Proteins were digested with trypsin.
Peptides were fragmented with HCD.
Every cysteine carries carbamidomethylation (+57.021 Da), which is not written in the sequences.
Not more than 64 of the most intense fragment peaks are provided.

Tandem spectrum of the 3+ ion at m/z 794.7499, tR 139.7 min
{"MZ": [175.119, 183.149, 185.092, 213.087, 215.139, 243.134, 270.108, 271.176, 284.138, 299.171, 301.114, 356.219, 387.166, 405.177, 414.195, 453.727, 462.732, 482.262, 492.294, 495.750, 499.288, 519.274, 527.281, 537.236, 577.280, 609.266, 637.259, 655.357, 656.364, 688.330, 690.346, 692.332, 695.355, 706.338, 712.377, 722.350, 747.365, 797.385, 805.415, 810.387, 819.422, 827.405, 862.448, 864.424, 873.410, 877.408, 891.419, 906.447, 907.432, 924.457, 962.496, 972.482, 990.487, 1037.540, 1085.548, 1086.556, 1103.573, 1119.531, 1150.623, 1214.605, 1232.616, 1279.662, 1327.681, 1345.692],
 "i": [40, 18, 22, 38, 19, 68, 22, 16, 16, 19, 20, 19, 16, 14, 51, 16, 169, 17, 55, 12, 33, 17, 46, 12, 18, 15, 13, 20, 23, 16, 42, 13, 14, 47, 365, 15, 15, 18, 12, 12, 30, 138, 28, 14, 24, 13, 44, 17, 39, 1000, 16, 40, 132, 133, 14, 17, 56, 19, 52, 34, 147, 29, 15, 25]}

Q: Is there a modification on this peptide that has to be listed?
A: No, none to report.

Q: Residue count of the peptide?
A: Residues: 22.

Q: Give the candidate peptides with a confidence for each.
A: LGQDIYGSGVLEILPDGYGFLR (prob. 0.99)

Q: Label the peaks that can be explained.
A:
m/z 175.119: y1
m/z 185.092: PD-28 internal
m/z 213.087: PD internal
m/z 215.139: LE-28 internal
m/z 243.134: LE internal
m/z 270.108: PDG internal
m/z 271.176: a3
m/z 299.171: b3
m/z 301.114: GQD internal
m/z 356.219: LEI internal
m/z 414.195: b4
m/z 453.727: y8-18^2+
m/z 462.732: y8^2+
m/z 492.294: y4
m/z 499.288: a5
m/z 519.274: y9^2+
m/z 527.281: b5
m/z 637.259: PDGYGF internal
m/z 655.357: y5
m/z 690.346: b6
m/z 695.355: y6-17
m/z 712.377: y6
m/z 747.365: b7
m/z 827.405: y7
m/z 873.410: b9-18
m/z 891.419: b9
m/z 906.447: y8-18
m/z 907.432: y8-17
m/z 924.457: y8
m/z 962.496: a10
m/z 972.482: b10-18
m/z 990.487: b10
m/z 1037.540: y9
m/z 1103.573: b11
m/z 1150.623: y10
m/z 1214.605: b12-18
m/z 1232.616: b12
m/z 1279.662: y11
m/z 1327.681: b13-18
m/z 1345.692: b13